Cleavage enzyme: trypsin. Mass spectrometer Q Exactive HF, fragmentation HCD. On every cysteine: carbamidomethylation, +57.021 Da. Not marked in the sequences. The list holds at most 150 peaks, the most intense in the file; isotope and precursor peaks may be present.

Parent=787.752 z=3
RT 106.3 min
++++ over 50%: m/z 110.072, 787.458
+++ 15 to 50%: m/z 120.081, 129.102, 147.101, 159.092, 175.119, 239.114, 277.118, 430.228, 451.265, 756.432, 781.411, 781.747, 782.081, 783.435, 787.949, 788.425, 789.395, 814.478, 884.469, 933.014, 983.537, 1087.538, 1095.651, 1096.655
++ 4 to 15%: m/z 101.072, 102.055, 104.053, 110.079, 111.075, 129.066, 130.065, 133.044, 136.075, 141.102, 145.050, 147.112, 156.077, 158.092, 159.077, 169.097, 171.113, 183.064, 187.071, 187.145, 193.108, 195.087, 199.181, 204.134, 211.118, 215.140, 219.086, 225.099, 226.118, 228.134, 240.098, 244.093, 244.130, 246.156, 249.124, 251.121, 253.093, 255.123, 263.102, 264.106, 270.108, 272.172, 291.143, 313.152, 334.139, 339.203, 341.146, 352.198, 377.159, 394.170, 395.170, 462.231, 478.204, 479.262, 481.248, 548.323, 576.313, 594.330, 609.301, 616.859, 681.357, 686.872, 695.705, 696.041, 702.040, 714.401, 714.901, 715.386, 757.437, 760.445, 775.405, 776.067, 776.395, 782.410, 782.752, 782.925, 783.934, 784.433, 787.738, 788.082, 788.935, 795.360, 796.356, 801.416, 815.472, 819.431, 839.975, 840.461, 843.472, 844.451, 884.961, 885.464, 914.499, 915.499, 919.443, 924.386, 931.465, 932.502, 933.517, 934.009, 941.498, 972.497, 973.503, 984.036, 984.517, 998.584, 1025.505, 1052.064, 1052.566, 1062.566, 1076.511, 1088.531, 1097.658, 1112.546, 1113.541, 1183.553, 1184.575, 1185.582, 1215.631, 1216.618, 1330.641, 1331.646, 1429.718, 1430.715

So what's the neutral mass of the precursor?
The neutral mass is 2360.234 Da, from (m/z − 1.00728) × 3.

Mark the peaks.
175.119 y1 +R; 756.432 y7; 843.472 y8 +S; 972.497 y9 +E; 1087.538 y10 +D; 1215.631 y11 +K; 1330.641 y12 +D; 1429.718 y13 +V; 884.469 y17^2+; 239.114 b2 +HT; 352.198 b3 +I; 481.248 b4 +E; 594.330 b5 +L; 819.431 b8 +PAG; 932.502 b9 +L; 158.092 y1-NH3; 576.313 b5-H2O; 801.416 b8-H2O; 914.499 b9-H2O; 211.118 a2; 226.118 internal-PAG; 244.130 internal-TAA; 313.152 internal-SPQ; 339.203 internal-LPAG; 101.072 Q immonium; 102.055 E immonium; 110.072 H immonium; 111.075 H immonium isotope; 757.437 y7 isotope; 915.499 b9-H2O isotope; 973.503 y9 isotope; 1331.646 y12 isotope; 1430.715 y13 isotope

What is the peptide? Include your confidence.
HTIELPAGLVDKDESPQTAALR (0.99)

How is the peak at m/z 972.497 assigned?
That's y9 at m/z 972.497, in other words the last 9 residues (ESPQTAALR), charge 1+.

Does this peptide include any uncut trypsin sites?
Missed cleavage count: 1; located after K12.

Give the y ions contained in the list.
y1, y7, y8, y9, y10, y11, y12, y13 and y17.